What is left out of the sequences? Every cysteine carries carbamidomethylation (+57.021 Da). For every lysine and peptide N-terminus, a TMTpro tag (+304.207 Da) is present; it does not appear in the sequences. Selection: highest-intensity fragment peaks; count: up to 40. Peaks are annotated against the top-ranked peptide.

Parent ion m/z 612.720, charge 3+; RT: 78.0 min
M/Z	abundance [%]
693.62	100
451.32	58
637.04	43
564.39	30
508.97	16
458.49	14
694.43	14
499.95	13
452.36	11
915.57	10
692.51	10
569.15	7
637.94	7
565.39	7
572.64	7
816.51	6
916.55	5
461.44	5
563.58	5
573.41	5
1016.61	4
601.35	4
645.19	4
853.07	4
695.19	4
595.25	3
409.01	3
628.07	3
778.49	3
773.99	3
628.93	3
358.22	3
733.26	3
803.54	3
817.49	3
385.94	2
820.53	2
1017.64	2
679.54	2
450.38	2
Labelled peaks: y1 451.32 | y2 564.39 | y3 692.51 | y4 820.53 | y5++ 461.44 | b5 816.51 | b6 915.57 | b6++ 458.49 | b7 1016.61 | b7++ 508.97 | b9++ 637.04 | b10++ 693.62 | y4-NH3 803.54 | b7-H2O++ 499.95 | y1 M+1 452.36 | y2 M+1 565.39 | b5 M+1 817.49 | b6 M+1 916.55 | b7 M+1 1017.64
Top candidate: VLVAEVTQQLK (near certain, 99%)
Modified residues: only the fixed ones
Explained intensity: 79%
Bond coverage: 6 of 10
Protein: Cullin-3 (CUL3, Q13618)
Species: Homo sapiens
Measured neutral mass: 1835.138 Da

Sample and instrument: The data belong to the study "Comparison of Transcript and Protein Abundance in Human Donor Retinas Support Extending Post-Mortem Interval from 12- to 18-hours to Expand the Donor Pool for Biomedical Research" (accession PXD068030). The sample was prepared from Homo sapiens. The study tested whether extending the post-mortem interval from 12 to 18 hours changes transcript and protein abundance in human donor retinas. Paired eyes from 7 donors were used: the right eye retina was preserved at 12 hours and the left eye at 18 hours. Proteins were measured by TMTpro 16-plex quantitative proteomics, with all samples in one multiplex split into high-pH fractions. Recorded for this sample: material: retina (macular punch inferior to fovea); mixed in multiplex: post-mortem interval 12 h and 18 h, 7 donors; fraction: high pH fraction 32% acetonitrile. Proteolysis was carried out with trypsin. Data were collected with CID fragmentation on Orbitrap Eclipse. MS2 resolution: low (0.5 m/z tolerance).